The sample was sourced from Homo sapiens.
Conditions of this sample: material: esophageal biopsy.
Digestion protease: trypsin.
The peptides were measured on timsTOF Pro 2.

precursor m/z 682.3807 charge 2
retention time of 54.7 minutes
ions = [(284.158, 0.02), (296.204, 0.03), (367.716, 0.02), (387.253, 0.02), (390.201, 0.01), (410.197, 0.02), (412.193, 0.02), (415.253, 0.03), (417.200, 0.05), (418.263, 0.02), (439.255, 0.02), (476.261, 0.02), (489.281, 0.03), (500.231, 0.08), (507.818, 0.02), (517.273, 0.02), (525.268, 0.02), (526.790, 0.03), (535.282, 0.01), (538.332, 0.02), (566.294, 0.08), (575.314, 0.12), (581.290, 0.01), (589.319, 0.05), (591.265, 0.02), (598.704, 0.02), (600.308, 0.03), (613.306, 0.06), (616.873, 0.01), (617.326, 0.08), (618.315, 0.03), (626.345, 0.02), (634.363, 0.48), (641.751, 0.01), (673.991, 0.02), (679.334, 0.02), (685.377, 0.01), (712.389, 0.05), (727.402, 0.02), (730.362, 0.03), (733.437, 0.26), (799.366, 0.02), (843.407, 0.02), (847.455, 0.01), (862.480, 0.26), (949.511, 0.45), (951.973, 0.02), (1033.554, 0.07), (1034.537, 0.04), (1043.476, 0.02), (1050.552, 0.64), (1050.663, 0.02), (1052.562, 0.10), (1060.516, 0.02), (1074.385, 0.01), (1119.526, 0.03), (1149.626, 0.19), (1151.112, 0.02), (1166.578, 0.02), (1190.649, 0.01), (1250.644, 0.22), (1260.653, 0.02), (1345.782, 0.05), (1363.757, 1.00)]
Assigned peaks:
- 634.363: y5
- 733.437: y6 +V
- 862.480: y7 +E
- 949.511: y8 +S
- 1050.552: y9 +T
- 1149.626: y10 +V
- 575.314: y10++
- 415.253: b4
- 517.273: y9-NH3++
- 617.326: y11-NH3++
- 712.389: b7-H2O
- 1363.757: precursor
- 417.200: internal-VTSE
Ranking:
* ITVTSEVPFSKR [0.99]
Modified residues: none
Molecular formula: C61H102N16O19
Theoretical neutral mass: 1362.7507 Da
Explained intensity: 70%
Backbone bonds with an ion: 6 of 11
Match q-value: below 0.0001
Protein: Large ribosomal subunit protein eL22 (RPL22, P35268)
Protein positions: 70-81
Species: Homo sapiens
Observed mass: 1362.747 Da
Stretches of unproven order: I1-T2, P8-R12